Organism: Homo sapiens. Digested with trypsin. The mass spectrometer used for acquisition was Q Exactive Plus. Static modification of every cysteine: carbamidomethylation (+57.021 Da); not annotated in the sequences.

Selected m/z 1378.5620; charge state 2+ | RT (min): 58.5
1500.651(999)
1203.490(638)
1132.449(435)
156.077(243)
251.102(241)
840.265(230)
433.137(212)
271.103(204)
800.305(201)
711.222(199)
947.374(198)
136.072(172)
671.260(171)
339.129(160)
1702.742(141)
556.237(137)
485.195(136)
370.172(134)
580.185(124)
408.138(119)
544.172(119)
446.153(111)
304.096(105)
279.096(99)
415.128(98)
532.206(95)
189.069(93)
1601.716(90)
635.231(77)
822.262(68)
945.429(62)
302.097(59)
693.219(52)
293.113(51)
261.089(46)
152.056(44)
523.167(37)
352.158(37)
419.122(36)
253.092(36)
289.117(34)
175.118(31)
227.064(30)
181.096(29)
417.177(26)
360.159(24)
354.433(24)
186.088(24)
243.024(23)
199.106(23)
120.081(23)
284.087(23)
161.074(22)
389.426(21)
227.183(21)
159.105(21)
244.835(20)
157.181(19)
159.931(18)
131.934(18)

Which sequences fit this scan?
DYEDGMEVDTTPTVAGQFEDADVDH (0.99)

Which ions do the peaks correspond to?
- 120.081: imm F
- 156.077: y1+
- 161.074: int GM-CO
- 181.096: int TP-H2O
- 186.088: int GQ
- 189.069: int GM
- 199.106: int TP
- 251.102: a2+
- 253.092: y2-H2O+
- 261.089: b2-H2O+
- 271.103: y2+
- 279.096: b2+
- 284.087: int EDG-H2O
- 293.113: int YE
- 302.097: int EDG
- 304.096: int DGM
- 352.158: y3-H2O+
- 360.159: int MEV
- 370.172: y3+
- 408.138: b3+
- 417.177: int GMEV
- 433.137: int EDGM
- 485.195: y4+
- 523.167: b4+
- 556.237: y5+
- 580.185: b5+
- 671.260: y6+
- 693.219: b6-H2O+
- 711.222: b6+
- 800.305: y7+
- 822.262: b7-H2O+
- 840.265: b7+
- 947.374: y8+
- 1132.449: y10+
- 1203.490: y11+
- 1500.651: y14+
- 1601.716: y15+
- 1702.742: y16+

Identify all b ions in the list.
b2, b3, b4, b5, b6 and b7.

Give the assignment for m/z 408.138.
The ion b3+ gives the peak at m/z 408.138; it corresponds to the first 3 residues (DYE), charge 1+.

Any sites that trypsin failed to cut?
No.

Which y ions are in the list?
y1, y2, y3, y4, y5, y6, y7, y8, y10, y11, y14, y15 and y16.